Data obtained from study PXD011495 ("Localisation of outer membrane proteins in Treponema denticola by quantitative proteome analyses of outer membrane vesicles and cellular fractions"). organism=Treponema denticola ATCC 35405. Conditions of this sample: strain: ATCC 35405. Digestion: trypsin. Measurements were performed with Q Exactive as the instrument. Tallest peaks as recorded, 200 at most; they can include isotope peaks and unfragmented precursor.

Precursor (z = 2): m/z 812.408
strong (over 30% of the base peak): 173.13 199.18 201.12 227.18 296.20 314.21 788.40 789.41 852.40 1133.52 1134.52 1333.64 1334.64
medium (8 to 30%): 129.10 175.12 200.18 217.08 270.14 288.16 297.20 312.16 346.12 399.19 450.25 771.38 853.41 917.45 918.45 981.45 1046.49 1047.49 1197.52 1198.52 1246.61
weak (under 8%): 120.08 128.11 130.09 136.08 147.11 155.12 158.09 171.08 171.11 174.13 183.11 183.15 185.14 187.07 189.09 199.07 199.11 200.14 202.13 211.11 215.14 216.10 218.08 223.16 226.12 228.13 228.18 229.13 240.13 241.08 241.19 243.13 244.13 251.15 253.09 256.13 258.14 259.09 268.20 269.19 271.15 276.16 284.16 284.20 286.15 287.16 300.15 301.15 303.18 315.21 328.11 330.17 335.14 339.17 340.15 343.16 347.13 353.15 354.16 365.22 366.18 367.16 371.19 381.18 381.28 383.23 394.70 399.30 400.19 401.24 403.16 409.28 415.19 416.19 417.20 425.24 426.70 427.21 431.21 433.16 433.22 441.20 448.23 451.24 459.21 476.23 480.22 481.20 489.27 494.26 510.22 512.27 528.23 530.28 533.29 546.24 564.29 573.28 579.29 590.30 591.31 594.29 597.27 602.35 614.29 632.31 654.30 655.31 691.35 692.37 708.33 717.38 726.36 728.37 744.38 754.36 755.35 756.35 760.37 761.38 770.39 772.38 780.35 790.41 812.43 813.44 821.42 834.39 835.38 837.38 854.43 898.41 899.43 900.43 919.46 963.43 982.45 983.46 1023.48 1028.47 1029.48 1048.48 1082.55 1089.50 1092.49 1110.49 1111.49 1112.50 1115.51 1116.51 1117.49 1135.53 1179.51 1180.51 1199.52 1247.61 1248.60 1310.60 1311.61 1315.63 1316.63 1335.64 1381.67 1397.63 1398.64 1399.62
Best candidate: IISISEEPTGM(+15.99)FQR
Certainty: 0.99
PTMs: oxidation on M11 | Elemental formula: C70H114N18O24S | Calculated monoisotopic mass: 1622.7974 Da | Share of listed intensity explained: 69% | Bond coverage: 11 of 13 | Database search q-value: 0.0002 | From protein: Lipoprotein, putative (TDE_1584, Q73MC5) | Protein positions: 194-207 | Stretches of unproven order: G10-M11
Annotation: 120.08 = imm. F, 158.09 = y1-NH3+, 175.12 = y1+, 199.18 = a2+, 200.18 = a2+ isotope, 227.18 = b2+, 228.18 = b2+ isotope, 256.13 = int(PTG), 270.14 = int(SIS-H2O), 271.15 = int(SIS-H2O) isotope, 286.15 = y2-NH3+, 288.16 = int(SIS), 296.20 = b3-H2O+, 297.20 = b3-H2O+ isotope, 303.18 = y2+, 312.16 = int(ISE-H2O), 314.21 = b3+, 315.21 = b3+ isotope, 328.11 = int(SEE-H2O), 330.17 = int(ISE), 346.12 = int(SEE), 347.13 = int(SEE) isotope, 394.70 = y7-CH4SO++, 401.24 = int(ISIS), 403.16 = int(PTGM(+15.99)), 409.28 = b4-H2O+, 417.20 = int(SISE), 426.70 = y7++, 427.21 = y7++ isotope, 433.22 = y3-NH3+, 450.25 = y3+, 459.21 = int(ISEE), 590.30 = y5-CH4SO+, 591.31 = y5-CH4SO+ isotope, 654.30 = y5+, 655.31 = y5+ isotope, 691.35 = y6-CH4SO+, 755.35 = y6+, 756.35 = y6+ isotope, 788.40 = y7-CH4SO+, 789.41 = y7-CH4SO+ isotope, 790.41 = y7-CH4SO+ 2nd isotope, 834.39 = y7-H2O+, 835.38 = y7-NH3+, 852.40 = y7+, 853.41 = y7+ isotope, 917.45 = y8-CH4SO+, 918.45 = y8-CH4SO+ isotope, 919.46 = y8-CH4SO+ 2nd isotope, 963.43 = y8-H2O+, 981.45 = y8+, 982.45 = y8+ isotope, 983.46 = y8+ 2nd isotope, 1046.49 = y9-CH4SO+, 1047.49 = y9-CH4SO+ isotope, 1092.49 = y9-H2O+, 1110.49 = y9+, 1111.49 = y9+ isotope, 1112.50 = y9+ 2nd isotope, 1133.52 = y10-CH4SO+, 1134.52 = y10-CH4SO+ isotope, 1135.53 = y10-CH4SO+ 2nd isotope, 1179.51 = y10-H2O+, 1180.51 = y10-H2O+ isotope, 1197.52 = y10+, 1198.52 = y10+ isotope, 1199.52 = y10+ 2nd isotope, 1246.61 = y11-CH4SO+, 1247.61 = y11-CH4SO+ isotope, 1310.60 = y11+, 1311.61 = y11+ isotope, 1333.64 = y12-CH4SO+, 1334.64 = y12-CH4SO+ isotope, 1335.64 = y12-CH4SO+ 2nd isotope, 1397.63 = y12+, 1398.64 = y12+ isotope